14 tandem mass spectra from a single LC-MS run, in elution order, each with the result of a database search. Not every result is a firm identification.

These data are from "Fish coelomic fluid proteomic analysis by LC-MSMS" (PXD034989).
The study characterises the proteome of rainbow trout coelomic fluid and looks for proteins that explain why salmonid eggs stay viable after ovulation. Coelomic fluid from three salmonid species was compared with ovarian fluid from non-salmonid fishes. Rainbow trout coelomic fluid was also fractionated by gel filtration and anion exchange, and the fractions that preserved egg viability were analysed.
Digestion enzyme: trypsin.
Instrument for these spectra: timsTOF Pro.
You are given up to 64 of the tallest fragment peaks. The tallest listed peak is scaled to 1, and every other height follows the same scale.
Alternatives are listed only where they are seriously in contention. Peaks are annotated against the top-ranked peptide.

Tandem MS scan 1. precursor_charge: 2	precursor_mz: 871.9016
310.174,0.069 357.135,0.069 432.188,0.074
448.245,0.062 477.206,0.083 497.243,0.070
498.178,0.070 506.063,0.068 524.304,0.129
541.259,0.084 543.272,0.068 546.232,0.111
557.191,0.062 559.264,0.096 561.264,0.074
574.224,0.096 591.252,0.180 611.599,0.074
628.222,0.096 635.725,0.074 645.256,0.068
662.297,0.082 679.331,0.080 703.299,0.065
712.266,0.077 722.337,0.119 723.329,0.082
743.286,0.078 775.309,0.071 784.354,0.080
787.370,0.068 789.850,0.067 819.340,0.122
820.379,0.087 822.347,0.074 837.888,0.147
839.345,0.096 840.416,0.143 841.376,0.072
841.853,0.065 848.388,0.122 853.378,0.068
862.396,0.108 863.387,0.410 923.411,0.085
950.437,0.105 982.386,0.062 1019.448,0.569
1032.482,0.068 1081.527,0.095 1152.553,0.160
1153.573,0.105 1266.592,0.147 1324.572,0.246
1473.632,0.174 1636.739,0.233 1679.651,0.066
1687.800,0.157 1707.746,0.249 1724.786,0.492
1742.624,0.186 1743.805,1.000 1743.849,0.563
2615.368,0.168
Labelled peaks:
310.174	y2
477.206	b5
524.304	y4
541.259	y9++
574.224	b6-NH3
591.252	b6
645.256	b7-NH3
662.297	b7
784.354	y14-NH3++
863.387	p-NH3++
950.437	y8-NH3
1081.527	y9
1152.553	y10
1266.592	y11
Candidates: {"ASGNFNANQDAETLYK": "highly likely"}
Elemental formula: C74H111N21O28
Precursor error: -1.2 ppm
Precursor neutral mass: 1741.789 Da

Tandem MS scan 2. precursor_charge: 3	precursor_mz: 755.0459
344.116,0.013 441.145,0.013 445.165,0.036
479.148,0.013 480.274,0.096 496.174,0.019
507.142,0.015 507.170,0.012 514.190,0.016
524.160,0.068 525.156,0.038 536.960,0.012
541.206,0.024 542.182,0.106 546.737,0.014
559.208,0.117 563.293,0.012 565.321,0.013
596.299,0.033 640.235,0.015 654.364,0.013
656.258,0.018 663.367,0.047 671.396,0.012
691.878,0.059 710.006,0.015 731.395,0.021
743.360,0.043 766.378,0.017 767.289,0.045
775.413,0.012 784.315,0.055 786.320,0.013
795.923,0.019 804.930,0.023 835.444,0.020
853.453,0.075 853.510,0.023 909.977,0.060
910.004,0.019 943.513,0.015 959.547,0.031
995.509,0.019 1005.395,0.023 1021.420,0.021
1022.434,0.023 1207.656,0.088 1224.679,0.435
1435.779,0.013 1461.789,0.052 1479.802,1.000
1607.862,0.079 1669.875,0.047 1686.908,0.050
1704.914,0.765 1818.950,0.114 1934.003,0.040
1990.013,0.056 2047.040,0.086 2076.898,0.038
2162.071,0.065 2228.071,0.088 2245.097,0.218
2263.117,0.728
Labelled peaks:
480.274	y8++
542.182	b6-NH3
559.208	b6
654.364	y12-H2O++
656.258	b7
663.367	y12++
671.396	y5-NH3
691.878	y13++
731.395	y14-H2O++
767.289	b8-NH3
784.315	b8
795.923	y15-NH3++
959.547	y8
1021.420	b11-H2O
1207.656	y11-NH3
1224.679	y11
1461.789	y14-H2O
1479.802	y14
1607.862	y15
1686.908	y16-H2O
1704.914	y16
2162.071	y21
2263.117	p
Candidates: {"TNGGNDPQPGTPPAPSSPFLRR": "more likely than not", "TNGGDNPQPGTPPAPSSPFLRR": "less likely"}
Two adjacent residues could be the other way round.
Precursor neutral mass: 2262.116 Da

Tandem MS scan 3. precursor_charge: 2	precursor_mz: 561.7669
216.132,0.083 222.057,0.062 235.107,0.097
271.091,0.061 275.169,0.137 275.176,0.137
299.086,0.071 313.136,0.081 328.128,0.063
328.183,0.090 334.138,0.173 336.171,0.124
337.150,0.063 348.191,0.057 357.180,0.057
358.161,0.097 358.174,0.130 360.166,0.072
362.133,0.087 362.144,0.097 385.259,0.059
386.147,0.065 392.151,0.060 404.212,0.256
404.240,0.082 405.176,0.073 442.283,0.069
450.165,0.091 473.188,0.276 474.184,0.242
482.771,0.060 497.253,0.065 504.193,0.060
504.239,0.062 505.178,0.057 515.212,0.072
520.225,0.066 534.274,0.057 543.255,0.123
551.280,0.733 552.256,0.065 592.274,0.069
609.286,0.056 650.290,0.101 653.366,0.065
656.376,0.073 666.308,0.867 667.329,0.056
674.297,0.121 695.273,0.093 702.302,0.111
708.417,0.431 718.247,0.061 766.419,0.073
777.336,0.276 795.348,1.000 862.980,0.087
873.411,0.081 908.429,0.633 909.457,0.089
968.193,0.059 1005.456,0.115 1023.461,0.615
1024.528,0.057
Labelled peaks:
275.169	y3
328.183	b3
334.138	int FEG
358.161	int DLE
404.212	y4
405.176	int FEGA
473.188	int DLED
551.280	y5
666.308	y6
777.336	y7-H2O
795.348	y7
908.429	y8
1005.456	y9-H2O
1023.461	y9
Candidates: {"VDLEDFEGAK": "almost certain"}
Elemental formula: C49H75N11O19
Precursor error: -4.3 ppm
Precursor neutral mass: 1121.519 Da

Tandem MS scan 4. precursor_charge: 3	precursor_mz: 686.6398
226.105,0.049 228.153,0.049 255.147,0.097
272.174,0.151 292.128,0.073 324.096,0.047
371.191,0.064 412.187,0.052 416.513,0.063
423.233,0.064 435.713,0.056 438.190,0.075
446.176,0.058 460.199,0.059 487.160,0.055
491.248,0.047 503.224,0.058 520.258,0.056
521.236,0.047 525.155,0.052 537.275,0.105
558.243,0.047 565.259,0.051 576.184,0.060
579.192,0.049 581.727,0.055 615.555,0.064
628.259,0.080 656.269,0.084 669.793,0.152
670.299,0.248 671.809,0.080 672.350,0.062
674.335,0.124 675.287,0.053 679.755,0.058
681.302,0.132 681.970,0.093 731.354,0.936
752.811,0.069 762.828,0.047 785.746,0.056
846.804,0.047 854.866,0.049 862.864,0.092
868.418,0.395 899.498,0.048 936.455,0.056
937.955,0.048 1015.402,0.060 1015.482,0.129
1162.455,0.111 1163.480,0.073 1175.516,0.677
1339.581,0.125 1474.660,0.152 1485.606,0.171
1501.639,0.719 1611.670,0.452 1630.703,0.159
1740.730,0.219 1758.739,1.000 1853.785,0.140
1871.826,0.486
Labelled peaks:
272.174	a2
292.128	int QY
371.191	int LEQ
423.233	y3
487.160	int YYC[+57.0215]
537.275	y4
669.793	y10++
670.299	y10++ iso1
674.335	y5
731.354	y6
752.811	b11-NH3++
868.418	y7
1015.482	y8
1175.516	y9
1501.639	y11
1611.670	y12-H2O
1740.730	y13-H2O
1758.739	y13
1871.826	y14
Candidates: {"WLEQYYC[+57.0215]FHGHNFTR": "almost certain"}
Elemental formula: C96H124N26O24S
Precursor error: -1.3 ppm
Precursor neutral mass: 2056.898 Da

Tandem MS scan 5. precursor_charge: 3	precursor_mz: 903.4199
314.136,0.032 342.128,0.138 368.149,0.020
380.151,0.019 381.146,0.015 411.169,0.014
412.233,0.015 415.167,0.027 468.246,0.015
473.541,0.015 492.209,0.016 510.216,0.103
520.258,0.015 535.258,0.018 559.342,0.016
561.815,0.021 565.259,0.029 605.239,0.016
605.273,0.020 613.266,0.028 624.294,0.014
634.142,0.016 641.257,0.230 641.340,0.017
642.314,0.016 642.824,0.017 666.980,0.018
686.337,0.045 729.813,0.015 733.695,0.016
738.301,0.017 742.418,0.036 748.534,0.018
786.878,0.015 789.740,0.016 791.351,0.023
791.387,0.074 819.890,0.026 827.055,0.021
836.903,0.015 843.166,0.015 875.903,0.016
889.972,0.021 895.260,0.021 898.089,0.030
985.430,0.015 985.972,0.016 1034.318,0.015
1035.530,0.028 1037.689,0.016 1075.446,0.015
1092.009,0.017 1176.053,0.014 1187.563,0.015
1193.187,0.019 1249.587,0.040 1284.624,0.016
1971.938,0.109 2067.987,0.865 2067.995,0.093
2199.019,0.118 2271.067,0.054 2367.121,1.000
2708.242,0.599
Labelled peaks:
314.136	a3
342.128	b3
412.233	y3-H2O
492.209	b5-H2O
510.216	b5
520.258	y8++
613.266	a6
641.257	b6
642.314	y10++
738.301	b7
742.418	y6
985.972	y17++
2067.995	y18
2199.019	y19
2367.121	y21
2708.242	p
Candidates: {"DPEPAMPPTTTAESPFHC[+57.0215]PSKPWK": "highly likely"}
Elemental formula: C121H178N30O37S2
Precursor error: -1.2 ppm
Precursor neutral mass: 2707.238 Da

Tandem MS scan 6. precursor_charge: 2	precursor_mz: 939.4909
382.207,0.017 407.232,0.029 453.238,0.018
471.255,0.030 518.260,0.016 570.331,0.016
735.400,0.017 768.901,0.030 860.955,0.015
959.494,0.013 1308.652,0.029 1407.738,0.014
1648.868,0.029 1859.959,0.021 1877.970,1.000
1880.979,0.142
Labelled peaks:
382.207	b5-H2O
407.232	y3
453.238	b6-H2O
471.255	b6
518.260	y4-NH3
570.331	b7
735.400	y6
959.494	y8
1308.652	y11
1407.738	y12
1648.868	y15
1877.970	p
Candidates: {"TGALGAVTFTSHSLQPYK": "highly likely"}
Elemental formula: C85H132N22O26
Precursor error: -0.6 ppm
Precursor neutral mass: 1876.967 Da

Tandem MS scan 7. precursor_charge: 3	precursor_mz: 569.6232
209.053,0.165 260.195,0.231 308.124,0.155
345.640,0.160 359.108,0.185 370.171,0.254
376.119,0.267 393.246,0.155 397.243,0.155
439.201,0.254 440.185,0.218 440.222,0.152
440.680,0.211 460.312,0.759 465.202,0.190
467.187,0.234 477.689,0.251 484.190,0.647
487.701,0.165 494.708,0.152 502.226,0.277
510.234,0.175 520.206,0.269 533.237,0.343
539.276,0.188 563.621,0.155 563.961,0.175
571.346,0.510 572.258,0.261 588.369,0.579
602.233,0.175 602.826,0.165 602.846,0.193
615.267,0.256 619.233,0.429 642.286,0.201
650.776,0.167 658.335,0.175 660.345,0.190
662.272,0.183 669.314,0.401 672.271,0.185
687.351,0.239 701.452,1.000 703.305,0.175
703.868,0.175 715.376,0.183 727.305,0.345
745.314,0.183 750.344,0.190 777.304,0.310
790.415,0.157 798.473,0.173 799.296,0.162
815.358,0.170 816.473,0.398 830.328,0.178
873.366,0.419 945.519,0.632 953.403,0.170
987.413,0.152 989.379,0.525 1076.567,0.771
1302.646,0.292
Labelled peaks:
260.195	y2
370.171	b4-H2O
460.312	y4
494.708	b9-H2O++
563.621	p-H2O+++
563.961	p-H2O+++ iso1
571.346	y5-NH3
588.369	y5
602.826	y10++
615.267	b11-H2O++
660.345	y11++
687.351	y12-NH3++
701.452	y6
745.314	b7-NH3
798.473	y7-H2O
816.473	y7
873.366	b8-H2O
945.519	y8
989.379	b9-NH3
1076.567	y9
1302.646	y11-NH3
Candidates: {"QTSADKMEDLQSLLK": "almost certain"}
Elemental formula: C71H123N19O27S
Precursor error: -4.6 ppm
Precursor neutral mass: 1705.848 Da

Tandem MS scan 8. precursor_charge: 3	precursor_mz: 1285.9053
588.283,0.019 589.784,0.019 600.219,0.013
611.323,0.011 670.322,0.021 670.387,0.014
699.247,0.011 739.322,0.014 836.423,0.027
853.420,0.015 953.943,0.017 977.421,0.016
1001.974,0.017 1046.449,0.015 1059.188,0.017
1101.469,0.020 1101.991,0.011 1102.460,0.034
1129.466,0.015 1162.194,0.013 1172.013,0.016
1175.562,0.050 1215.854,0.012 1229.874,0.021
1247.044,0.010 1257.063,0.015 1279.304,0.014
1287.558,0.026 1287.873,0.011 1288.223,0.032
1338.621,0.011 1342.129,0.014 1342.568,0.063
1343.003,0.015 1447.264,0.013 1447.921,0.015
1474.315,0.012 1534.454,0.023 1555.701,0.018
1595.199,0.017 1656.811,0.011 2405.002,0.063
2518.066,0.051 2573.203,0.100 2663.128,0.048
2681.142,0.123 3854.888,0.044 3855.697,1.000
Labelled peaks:
588.283	y11++
739.322	y7
836.423	b8
1129.466	b21++
1175.562	y11
1338.621	y12
2405.002	b22
2518.066	b23
2663.128	b24-H2O
2681.142	b24
3855.697	p
Candidates: {"VALEHSQAC[+57.0215]STYSQDTDGSYGFLYPPELAMSSESK": "about even"}
Precursor neutral mass: 3854.694 Da

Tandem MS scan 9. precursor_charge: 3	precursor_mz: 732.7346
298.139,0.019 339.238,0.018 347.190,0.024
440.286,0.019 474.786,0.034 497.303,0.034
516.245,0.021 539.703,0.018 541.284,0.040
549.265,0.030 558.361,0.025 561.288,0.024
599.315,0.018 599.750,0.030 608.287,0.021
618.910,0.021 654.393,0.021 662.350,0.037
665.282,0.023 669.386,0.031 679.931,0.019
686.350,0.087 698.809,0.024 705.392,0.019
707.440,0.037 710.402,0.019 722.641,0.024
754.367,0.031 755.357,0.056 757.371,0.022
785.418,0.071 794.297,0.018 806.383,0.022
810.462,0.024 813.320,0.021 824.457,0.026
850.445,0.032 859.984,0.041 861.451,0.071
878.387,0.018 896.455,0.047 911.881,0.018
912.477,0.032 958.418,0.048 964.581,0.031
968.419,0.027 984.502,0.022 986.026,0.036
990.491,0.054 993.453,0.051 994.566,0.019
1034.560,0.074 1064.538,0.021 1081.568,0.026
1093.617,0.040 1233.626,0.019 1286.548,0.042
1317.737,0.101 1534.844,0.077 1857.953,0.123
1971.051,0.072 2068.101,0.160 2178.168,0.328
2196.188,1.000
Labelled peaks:
339.238	b3
347.190	y3
440.286	b4
497.303	b5
549.265	y5
662.350	y6
707.440	b7
710.402	int PLKEEL
824.457	b15++
850.445	y15++
859.984	b16++
861.451	y8
964.581	b9
986.026	y18++
990.491	y9
1034.560	y19++
1093.617	b10
1317.737	b12-H2O
1534.844	b14
1857.953	y17
1971.051	y18
2068.101	y19
2196.188	p
Candidates: {"KPLTGPLKEELEQALAMAEK": "almost certain"}
Elemental formula: C97H166N24O31S
Precursor error: -2.4 ppm
Precursor neutral mass: 2195.182 Da

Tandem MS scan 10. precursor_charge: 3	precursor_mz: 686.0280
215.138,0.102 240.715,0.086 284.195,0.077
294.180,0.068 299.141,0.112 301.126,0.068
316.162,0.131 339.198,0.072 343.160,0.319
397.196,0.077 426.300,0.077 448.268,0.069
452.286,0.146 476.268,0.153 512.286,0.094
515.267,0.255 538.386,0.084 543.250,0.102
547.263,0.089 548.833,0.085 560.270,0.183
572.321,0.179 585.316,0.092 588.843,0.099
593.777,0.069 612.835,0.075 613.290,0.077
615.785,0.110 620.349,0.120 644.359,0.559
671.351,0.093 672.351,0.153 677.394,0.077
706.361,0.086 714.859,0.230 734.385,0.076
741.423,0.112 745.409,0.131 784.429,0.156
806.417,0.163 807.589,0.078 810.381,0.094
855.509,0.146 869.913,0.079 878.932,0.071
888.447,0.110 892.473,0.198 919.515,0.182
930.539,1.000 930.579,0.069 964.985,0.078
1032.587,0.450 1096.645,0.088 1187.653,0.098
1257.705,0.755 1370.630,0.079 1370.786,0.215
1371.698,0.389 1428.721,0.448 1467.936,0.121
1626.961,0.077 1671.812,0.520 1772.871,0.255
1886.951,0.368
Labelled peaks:
284.195	b3
301.126	int GWG
476.268	y4
515.267	y9++
644.359	y6
706.361	y13-NH3++
714.859	y13++
745.409	y7
892.473	y8
1371.698	y12
1428.721	y13
1671.812	y15
1772.871	y16
Candidates: {"GIITGWGWGVHFTPAESLK": "almost certain"}
Elemental formula: C98H142N24O25
Precursor error: +2.1 ppm
Precursor neutral mass: 2055.062 Da

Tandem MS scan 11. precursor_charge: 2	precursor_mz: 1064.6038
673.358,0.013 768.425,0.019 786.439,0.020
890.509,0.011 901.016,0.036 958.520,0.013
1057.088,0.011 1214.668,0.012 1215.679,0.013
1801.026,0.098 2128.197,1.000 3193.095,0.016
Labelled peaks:
673.358	b6
768.425	b7-H2O
786.439	b7
901.016	y17++
958.520	y18++
1214.668	y12
1215.679	y12 iso1
1801.026	y17
2128.197	p
Candidates: {"VIDPFTIKPLDAATILSSAR": "highly likely"}
Elemental formula: C97H162N24O29
Precursor error: -0.4 ppm
Precursor neutral mass: 2127.193 Da

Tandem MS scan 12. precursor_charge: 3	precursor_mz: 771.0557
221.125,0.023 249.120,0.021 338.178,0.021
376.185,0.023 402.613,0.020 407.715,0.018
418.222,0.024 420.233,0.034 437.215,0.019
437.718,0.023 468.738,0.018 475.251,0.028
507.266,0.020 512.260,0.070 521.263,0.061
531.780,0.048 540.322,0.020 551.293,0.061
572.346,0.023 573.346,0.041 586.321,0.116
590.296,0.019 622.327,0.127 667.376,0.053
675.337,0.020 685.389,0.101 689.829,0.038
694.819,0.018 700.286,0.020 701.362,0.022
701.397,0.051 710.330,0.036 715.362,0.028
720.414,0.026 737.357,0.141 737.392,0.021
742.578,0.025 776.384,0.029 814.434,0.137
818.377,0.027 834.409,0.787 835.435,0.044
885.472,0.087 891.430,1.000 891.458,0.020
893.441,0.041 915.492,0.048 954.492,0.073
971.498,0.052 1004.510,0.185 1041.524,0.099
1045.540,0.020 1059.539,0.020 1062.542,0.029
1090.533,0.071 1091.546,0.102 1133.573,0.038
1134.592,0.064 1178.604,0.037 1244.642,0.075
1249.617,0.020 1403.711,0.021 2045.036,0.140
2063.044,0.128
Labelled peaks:
221.125	a2
249.120	b2
338.178	y2
376.185	int IFD
420.233	y3-NH3
437.215	y8-H2O++
475.251	int IFDV
551.293	y4
572.346	b5
586.321	int PLIFD
622.327	y5
685.389	int PLIFDV
689.829	y13++
701.397	b6-H2O
737.357	y6
834.409	y7
891.430	y8
915.492	b8-H2O
1004.510	y9
1062.542	b9
1091.546	y10
1133.573	b10
1249.617	y12
2045.036	y19-H2O
2063.044	y19
Candidates: {"TFPLIFDVEASSLGPDANVYR": "almost certain"}
Elemental formula: C106H159N25O33
Precursor error: -3.4 ppm
Precursor neutral mass: 2310.145 Da

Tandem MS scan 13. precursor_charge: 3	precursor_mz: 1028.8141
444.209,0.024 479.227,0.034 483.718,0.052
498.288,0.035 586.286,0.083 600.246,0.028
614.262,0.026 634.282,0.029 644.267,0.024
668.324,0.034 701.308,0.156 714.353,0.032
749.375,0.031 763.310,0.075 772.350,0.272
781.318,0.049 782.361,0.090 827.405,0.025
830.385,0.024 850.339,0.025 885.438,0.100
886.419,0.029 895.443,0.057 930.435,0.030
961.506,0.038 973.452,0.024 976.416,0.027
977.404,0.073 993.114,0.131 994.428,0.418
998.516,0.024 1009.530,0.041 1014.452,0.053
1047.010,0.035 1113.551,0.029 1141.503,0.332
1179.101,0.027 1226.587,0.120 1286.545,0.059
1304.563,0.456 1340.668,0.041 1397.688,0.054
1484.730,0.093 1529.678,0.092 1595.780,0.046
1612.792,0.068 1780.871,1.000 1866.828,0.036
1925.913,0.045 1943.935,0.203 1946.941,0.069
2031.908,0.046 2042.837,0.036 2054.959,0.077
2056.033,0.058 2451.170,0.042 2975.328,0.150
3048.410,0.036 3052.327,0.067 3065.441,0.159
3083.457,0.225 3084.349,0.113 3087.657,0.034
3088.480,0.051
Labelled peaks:
479.227	int FYPA
586.286	y4
634.282	b6
701.308	y5
763.310	b7-H2O
772.350	y6
781.318	b7
885.438	y7
930.435	b9-CH4SO
976.416	b9-H2O
977.404	b9-NH3
994.428	b9
998.516	y8
1113.551	y9
1141.503	b10
1286.545	b11-H2O
1304.563	b11
1340.668	y11
1397.688	y12
1484.730	y13
1529.678	b14
1595.780	y15-NH3
1612.792	y15
1780.871	y17
1925.913	y18-H2O
1943.935	y18
2451.170	y22
Candidates: {"QSAM[+15.9949]SIM[+15.9949]NVFYPAGASGLNDLIADEYFK": "almost certain"}
Elemental formula: C137H206N32O45S2
Precursor error: -1.7 ppm
Precursor neutral mass: 3083.420 Da

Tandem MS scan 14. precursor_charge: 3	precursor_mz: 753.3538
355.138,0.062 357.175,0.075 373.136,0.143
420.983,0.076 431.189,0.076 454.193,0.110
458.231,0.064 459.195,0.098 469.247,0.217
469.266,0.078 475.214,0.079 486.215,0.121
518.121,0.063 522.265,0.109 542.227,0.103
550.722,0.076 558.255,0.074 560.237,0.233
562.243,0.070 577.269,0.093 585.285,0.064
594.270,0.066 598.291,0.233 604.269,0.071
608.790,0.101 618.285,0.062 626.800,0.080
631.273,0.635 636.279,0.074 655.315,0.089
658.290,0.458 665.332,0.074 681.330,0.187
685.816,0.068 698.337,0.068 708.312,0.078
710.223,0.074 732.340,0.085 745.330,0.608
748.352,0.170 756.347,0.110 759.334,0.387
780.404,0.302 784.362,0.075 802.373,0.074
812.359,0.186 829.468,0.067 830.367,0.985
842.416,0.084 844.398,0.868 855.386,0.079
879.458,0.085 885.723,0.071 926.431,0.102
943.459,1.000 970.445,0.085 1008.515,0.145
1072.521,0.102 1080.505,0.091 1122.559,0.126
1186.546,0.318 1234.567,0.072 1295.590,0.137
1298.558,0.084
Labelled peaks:
357.175	int IEN
373.136	int ENE
469.247	y3
486.215	int IENE
542.227	b5-H2O
560.237	b5
598.291	y4
631.273	b6
658.290	y10++
681.330	y5-CH4SO
745.330	y5
759.334	b7
780.404	y6-CH4SO
802.373	a8
812.359	b8-H2O
830.367	b8
844.398	y6
879.458	b9-CH4SO
926.431	b9-NH3
943.459	b9
1008.515	y8-CH4SO
1072.521	y8
1122.559	y9-CH4SO
1186.546	b11
1298.558	b12-NH3
Candidates: {"TPM[+15.9949]DVAQAIENEVVM[+15.9949]EFFR": "almost certain"}
Elemental formula: C98H152N24O33S2
Precursor error: +0.0 ppm
Precursor neutral mass: 2257.040 Da